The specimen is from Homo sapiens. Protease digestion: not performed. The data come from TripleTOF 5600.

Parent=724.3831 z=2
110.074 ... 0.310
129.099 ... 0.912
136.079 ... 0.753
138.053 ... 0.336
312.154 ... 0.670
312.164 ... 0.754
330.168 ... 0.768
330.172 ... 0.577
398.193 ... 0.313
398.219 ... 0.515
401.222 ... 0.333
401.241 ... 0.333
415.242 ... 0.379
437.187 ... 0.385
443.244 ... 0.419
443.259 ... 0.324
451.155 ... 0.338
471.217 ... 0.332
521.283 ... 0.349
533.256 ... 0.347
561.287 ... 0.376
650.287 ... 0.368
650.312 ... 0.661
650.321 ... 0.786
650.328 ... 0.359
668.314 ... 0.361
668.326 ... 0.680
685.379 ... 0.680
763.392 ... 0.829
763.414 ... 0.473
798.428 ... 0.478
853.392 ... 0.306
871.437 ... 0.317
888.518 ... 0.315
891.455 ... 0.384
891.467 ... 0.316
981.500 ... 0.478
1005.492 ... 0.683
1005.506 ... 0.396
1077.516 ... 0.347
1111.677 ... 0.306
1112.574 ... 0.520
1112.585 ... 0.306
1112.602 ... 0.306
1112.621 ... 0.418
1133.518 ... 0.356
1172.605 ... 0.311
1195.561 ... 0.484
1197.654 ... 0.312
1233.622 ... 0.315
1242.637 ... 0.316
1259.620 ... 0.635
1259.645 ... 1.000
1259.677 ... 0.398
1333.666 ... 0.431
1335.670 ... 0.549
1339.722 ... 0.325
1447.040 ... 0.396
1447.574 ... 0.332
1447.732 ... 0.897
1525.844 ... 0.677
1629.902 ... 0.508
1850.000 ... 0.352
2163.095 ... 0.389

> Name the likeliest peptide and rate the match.
LTDLNQIKDAM[Oxidation]VA [very strong]

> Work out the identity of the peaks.
650.321 [y6], 763.392 [y7], 891.455 [y8], 1005.506 [y9], 1233.622 [y11], 330.168 [b3], 443.244 [b4], 798.428 [b7], 521.283 [b9^2+], 1112.602 [b10], 1259.620 [b11], 312.154 [b3-H2O], 668.326 [b6-NH3], 1242.637 [b11-NH3], 1447.732 [prec], 471.217 [internal-DLNQ]

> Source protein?
T-cell immunomodulatory protein (ITFG1, Q8TB96), residues 387 to 399.

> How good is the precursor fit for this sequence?
Using the theoretical m/z of 724.3767, one obtains an error of +8.8 ppm.

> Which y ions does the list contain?
y6, y7, y8, y9 and y11.

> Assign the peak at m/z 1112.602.
m/z 1112.602 corresponds to b10, i.e. the first 10 residues (LTDLNQIKDA), charge 1+.